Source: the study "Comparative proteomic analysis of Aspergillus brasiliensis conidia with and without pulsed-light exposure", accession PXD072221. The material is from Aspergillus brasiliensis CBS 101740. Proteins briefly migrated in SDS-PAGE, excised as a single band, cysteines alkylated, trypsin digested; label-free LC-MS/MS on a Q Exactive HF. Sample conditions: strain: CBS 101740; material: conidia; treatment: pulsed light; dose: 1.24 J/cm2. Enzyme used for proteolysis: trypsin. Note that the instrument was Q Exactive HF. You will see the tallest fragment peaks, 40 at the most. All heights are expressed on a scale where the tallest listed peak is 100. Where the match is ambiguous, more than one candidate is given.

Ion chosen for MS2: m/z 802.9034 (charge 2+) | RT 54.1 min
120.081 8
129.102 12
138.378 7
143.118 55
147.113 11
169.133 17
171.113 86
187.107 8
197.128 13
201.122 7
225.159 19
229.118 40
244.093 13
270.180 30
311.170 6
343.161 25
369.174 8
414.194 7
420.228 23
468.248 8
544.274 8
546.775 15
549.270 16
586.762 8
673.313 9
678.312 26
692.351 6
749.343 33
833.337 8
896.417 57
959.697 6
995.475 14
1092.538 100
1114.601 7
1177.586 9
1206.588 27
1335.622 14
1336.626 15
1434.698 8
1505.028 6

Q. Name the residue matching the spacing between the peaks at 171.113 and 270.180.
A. The match is valine (V): gap 99.067, residue mass 99.068.

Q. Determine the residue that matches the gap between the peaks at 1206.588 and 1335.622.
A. Difference 129.034, in line with glutamate (E) (residue mass 129.043).

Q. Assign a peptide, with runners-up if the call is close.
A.
#1 AVVENPVFAEEC[+57.0215]IK (0.99)

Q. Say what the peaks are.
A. 120.081 [imm. F], 129.102 [y1-H2O], 143.118 [a2], 147.113 [y1], 169.133 [PV-CO internal], 171.113 [b2], 197.128 [PV internal], 201.122 [VE-CO internal], 229.118 [VE internal], 244.093 [EN internal], 270.180 [b3], 311.170 [NPV internal], 343.161 [VEN internal], 420.228 [y3], 544.274 [PVFAE internal], 546.775 [y9++], 549.270 [y4], 678.312 [y5], 749.343 [y6], 896.417 [y7], 1092.538 [y9], 1206.588 [y10], 1335.622 [y11], 1336.626 [y11 13C], 1434.698 [y12]

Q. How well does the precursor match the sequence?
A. The expected m/z is 802.9031, making the error +0.4 ppm.

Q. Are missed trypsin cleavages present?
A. No.

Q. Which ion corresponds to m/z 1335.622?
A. The m/z 1335.622 peak is y11, meaning the last 11 residues (ENPVFAEECIK), charge 1+.

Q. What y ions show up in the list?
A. y1, y3, y4, y5, y6, y7, y9, y10, y11 and y12.